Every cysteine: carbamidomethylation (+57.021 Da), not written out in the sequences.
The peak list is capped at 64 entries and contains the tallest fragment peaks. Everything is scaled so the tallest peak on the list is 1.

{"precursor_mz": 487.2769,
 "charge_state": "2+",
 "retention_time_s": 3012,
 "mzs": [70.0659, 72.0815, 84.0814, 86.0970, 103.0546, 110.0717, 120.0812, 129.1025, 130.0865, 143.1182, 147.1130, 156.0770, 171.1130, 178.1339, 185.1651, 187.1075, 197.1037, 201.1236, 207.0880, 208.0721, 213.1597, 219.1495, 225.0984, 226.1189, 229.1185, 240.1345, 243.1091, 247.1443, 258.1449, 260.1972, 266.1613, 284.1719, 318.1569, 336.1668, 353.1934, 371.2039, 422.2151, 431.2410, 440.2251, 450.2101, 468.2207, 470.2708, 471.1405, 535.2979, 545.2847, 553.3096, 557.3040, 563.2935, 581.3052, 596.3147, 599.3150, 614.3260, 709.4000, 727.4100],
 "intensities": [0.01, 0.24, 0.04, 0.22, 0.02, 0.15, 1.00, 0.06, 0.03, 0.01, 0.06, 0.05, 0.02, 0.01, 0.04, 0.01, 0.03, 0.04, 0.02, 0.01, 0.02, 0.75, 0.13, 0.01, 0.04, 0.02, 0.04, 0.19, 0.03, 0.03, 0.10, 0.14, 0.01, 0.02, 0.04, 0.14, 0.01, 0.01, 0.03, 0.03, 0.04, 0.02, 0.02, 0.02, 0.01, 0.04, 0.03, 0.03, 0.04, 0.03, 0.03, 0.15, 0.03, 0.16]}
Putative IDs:
1. FVLGSVSHK, probability 99%
Chemical formula: C45H72N12O12
Theoretical neutral mass: 972.5393 Da
Share of listed intensity explained: 87%
Bonds covered: 7 of 8
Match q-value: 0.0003
Measured neutral mass: 972.539 Da
Residues whose order the peaks leave open: F1-V2
Fragment assignments: y1 +K = 147.1130 | y2 +H = 284.1719 | y3 +S = 371.2039 | y4 +V = 470.2708 | y5 +S = 557.3040 | y6 +G = 614.3260 | y7 +L = 727.4100 | b2 +FV = 247.1443 | y1-H2O = 129.1025 | y1-NH3 = 130.0865 | y2-H2O = 266.1613 | y3-H2O = 353.1934 | y6-H2O = 596.3147 | y7-H2O = 709.4000 | a2 = 219.1495 | internal LG-CO = 143.1182 | internal LG = 171.1130 | internal VL-CO = 185.1651 | internal SV = 187.1075 | internal SH-CO = 197.1037 | internal SH-H2O = 207.0880 | internal VL = 213.1597 | internal SH = 225.0984 | internal LGS-H2O = 240.1345 | internal LGS = 258.1449 | immonium V = 72.0815 | immonium K-NH3 = 84.0814 | immonium L/I = 86.0970 | immonium H = 110.0717 | immonium F = 120.0812

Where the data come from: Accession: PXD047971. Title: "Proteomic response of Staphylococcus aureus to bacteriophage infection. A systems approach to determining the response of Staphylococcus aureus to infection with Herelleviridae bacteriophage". The analysed material came from Staphylococcus aureus. For digestion, trypsin was used. Acquired on Q Exactive HF.